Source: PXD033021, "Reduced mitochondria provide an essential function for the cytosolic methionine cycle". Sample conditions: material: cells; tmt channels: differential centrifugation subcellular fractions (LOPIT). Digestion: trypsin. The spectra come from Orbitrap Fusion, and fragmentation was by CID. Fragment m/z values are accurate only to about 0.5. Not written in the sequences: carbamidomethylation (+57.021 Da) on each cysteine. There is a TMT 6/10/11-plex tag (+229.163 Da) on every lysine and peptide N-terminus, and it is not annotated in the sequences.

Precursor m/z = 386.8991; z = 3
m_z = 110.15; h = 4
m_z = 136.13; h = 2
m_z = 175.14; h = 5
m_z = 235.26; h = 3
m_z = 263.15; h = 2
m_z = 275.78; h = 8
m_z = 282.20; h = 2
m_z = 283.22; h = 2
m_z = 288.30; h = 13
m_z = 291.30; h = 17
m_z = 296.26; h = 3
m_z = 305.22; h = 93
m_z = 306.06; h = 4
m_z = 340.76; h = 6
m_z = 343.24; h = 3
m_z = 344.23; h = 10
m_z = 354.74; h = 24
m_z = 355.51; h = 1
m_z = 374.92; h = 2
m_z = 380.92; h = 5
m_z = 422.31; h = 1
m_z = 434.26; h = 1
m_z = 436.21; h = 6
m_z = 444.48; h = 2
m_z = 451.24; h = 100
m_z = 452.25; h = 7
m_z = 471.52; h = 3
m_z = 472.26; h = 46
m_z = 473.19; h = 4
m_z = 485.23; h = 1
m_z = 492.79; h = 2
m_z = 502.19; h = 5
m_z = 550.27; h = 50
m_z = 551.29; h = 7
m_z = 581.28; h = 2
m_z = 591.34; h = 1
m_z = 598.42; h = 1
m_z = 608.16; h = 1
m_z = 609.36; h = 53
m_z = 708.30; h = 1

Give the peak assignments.
y1 = 175.14 | y2 = 288.30 | y3 = 451.24 | y4 = 550.27 | y4++ = 275.78 | y5++ = 344.23 | b1 = 343.24 | b2 = 472.26 | b3 = 609.36 | b3++ = 305.22 | b4++ = 354.74 | b5++ = 436.21 | prec-H2O+++ = 380.92 | immonium H = 110.15 | y3 isotope = 452.25 | b2 isotope = 473.19 | y4 isotope = 551.29

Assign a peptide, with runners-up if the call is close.
- LEHVYIR (99%)

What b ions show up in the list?
b1, b2, b3, b4 and b5.

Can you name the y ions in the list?
y1, y2, y3, y4 and y5.